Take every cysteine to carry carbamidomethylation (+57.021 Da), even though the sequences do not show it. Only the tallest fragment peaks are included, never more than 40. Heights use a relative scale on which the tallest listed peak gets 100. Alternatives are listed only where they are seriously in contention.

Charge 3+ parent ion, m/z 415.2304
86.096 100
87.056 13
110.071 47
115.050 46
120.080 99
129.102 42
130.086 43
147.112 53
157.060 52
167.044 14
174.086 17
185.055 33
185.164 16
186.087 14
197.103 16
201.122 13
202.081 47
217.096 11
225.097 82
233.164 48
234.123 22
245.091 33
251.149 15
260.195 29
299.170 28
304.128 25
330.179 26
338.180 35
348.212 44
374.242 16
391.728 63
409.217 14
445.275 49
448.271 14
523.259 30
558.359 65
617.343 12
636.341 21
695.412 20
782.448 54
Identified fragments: 147.112 y1 +K, 260.195 y2 +I, 374.242 y3 +N, 445.275 y4 +A, 558.359 y5 +L, 695.412 y6 +H, 348.212 y6(2+), 782.448 y7 +S, 391.728 y7(2+), 448.271 y8(2+) +I, 202.081 b2 +SN, 129.102 y1-H2O, 130.086 y1-NH3, 185.055 b2-NH3, 174.086 a2, 186.087 internal AN, 197.103 internal SH-CO, 201.122 internal IS, 225.097 internal SH, 251.149 internal HL, 299.170 internal LAN, 338.180 internal ISH, 409.217 internal SHLA, 86.096 L/I immonium, 87.056 N immonium, 110.071 H immonium, 120.080 F immonium
Call: SNFISHLANIK (high)
Modifications: none; Chemical formula: C56H90N16O16; Share of listed intensity explained: 75%; Protein match: Carbonic anhydrase 6 (CA6, P23280); Position in protein: 178-188; Protein's organism: Homo sapiens; Precursor neutral mass: 1242.669 Da; Peptide ends: one end was not made by the enzyme

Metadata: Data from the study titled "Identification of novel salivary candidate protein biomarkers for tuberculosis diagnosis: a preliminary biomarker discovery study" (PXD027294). Sample from Homo sapiens. Protease used: trypsin. Instrument: Q Exactive (fragmentation by HCD).